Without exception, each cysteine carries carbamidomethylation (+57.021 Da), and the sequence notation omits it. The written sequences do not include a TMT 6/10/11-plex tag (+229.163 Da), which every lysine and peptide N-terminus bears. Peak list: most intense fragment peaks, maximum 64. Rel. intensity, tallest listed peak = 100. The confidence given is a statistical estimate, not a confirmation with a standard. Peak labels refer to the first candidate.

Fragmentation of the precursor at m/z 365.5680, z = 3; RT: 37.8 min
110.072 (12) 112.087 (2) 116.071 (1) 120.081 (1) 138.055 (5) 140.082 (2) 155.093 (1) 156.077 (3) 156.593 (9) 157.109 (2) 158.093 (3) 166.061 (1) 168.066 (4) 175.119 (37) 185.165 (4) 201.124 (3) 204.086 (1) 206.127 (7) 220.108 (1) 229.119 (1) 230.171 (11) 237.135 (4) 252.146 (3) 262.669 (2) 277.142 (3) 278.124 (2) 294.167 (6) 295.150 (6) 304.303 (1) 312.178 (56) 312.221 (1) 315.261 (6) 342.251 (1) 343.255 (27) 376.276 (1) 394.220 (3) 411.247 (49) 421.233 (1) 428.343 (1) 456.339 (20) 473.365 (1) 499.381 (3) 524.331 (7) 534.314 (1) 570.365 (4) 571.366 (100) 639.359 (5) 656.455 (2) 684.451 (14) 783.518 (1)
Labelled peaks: 110.07 [Imm-H]; 112.09 [Imm-R-NH3]; 156.59 [y2(2+)]; 157.11 [y1-H2O]; 158.09 [y1-NH3]; 175.12 [y1]; 201.12 [internal-LD-CO]; 206.13 [y3(2+)]; 229.12 [internal-LD]; 230.17 [intact tag]; 237.14 [internal-VH]; 262.67 [y4(2+)]; 294.17 [y2-H2O]; 295.15 [y2-NH3]; 312.18 [y2]; 315.26 [a1]; 343.26 [b1]; 394.22 [y3-NH3]; 411.25 [y3]; 428.34 [a2]; 456.34 [b2]; 524.33 [y4]; 571.37 [b3]; 639.36 [y5]; 656.46 [a4]; 684.45 [b4]; 783.52 [b5]
ID: LLDIVHR
Certainty: near certain
Chemical formula: C47[13C]4H88N13[15N]O12 | Precursor mass error: +1.0 ppm | Bonds covered: 6 of 6 | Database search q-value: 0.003 | Species: Rattus norvegicus | Residues whose order the peaks leave open: none

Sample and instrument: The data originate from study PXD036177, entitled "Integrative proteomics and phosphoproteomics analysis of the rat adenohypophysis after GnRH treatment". This one is from Rattus norvegicus. Recorded for this sample: material: adenohypophysis; multiplexed conditions: negative control and GnRH (gonadorelin) treated. The protease used was trypsin. The spectra come from Q Exactive HF, and fragmentation was by HCD.